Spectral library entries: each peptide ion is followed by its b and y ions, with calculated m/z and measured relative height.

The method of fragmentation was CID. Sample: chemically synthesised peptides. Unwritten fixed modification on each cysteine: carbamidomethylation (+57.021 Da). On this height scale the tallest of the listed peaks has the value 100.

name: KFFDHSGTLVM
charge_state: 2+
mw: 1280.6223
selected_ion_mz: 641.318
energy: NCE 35
mz: [249.127, 276.171, 338.166, 362.211, 410.193, 423.239, 430.203, 460.717, 463.258, 503.737, 517.259, 520.280, 538.266, 566.793, 577.271, 607.312, 675.325, 744.371, 762.357, 819.378, 859.398, 920.426, 1006.466, 1033.510, 1132.579, 1153.535]
intensity: [3, 1, 1, 1, 1, 1, 1, 2, 1, 6, 31, 1, 3, 100, 1, 1, 3, 3, 2, 1, 1, 2, 2, 9, 2, 3]
label: ["y2", "b2", "b5 2+", "y3", "b7 2+", "b3", "y8 2+", "b8 2+", "y4", "y9 2+", "b9 2+", "y5", "b4", "b10 2+", "y10 2+", "y6", "b5", "y7", "b6", "b7", "y8", "b8", "y9", "b9", "b10", "y10"]

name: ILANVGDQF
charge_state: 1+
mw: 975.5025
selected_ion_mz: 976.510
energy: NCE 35
mz: [294.145, 298.213, 409.172, 412.255, 466.193, 511.324, 565.262, 568.345, 679.305, 683.372, 750.342, 811.431, 863.426]
intensity: [4, 1, 8, 9, 43, 65, 71, 26, 79, 68, 85, 100, 5]
label: ["y2", "b3", "y3", "b4", "y4", "b5", "y5", "b6", "y6", "b7", "y7", "b8", "y8"]

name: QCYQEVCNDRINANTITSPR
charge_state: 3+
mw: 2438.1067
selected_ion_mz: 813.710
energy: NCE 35
mz: [272.172, 287.171, 289.096, 359.204, 430.235, 452.160, 460.251, 487.257, 543.799, 573.336, 580.218, 621.849, 674.383, 677.269, 679.363, 709.261, 733.811, 736.384, 788.426, 808.329, 816.400, 826.351, 859.463, 865.934, 883.373, 930.455, 933.897, 968.360, 973.506, 990.439, 1076.016, 1082.403, 1086.590, 1133.005, 1156.031, 1197.430, 1242.691, 1353.531, 1357.718, 1466.615, 1471.761, 1580.658]
intensity: [9, 1, 4, 5, 2, 7, 17, 4, 3, 16, 3, 54, 14, 3, 13, 4, 3, 28, 15, 42, 4, 2, 14, 96, 2, 74, 2, 3, 29, 2, 100, 2, 8, 2, 4, 2, 1, 1, 1, 1, 1, 1]
label: ["y2", "y5 2+", "b2", "y3", "y8 2+", "b3", "y4", "y9 2+", "y10 2+", "y5", "b4", "y11 2+", "y6", "b10 2+", "y12 2+", "b5", "b11 2+", "y13 2+", "y7", "b6", "y14 2+", "b13 2+", "y8", "y15 2+", "b14 2+", "y16 2+", "b15 2+", "b7", "y9", "b16 2+", "y18 2+", "b8", "y10", "b19 2+", "y19 2+", "b9", "y11", "b10", "y12", "b11", "y13", "b12"]

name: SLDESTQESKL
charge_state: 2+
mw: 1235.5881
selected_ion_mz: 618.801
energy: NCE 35
mz: [201.123, 260.197, 316.150, 347.229, 396.709, 445.193, 461.230, 476.271, 518.743, 532.225, 553.254, 575.285, 604.330, 633.273, 705.378, 761.331, 792.410, 890.374, 921.452, 977.406, 1036.479, 1105.501, 1149.563]
intensity: [20, 28, 24, 29, 1, 35, 1, 37, 16, 22, 100, 9, 21, 15, 26, 28, 48, 38, 28, 66, 99, 30, 1]
label: ["b2", "y2", "b3", "y3", "y7 2+", "b4", "y8 2+", "y4", "y9 2+", "b5", "b10 2+", "y10 2+", "y5", "b6", "y6", "b7", "y7", "b8", "y8", "b9", "y9", "b10", "y10"]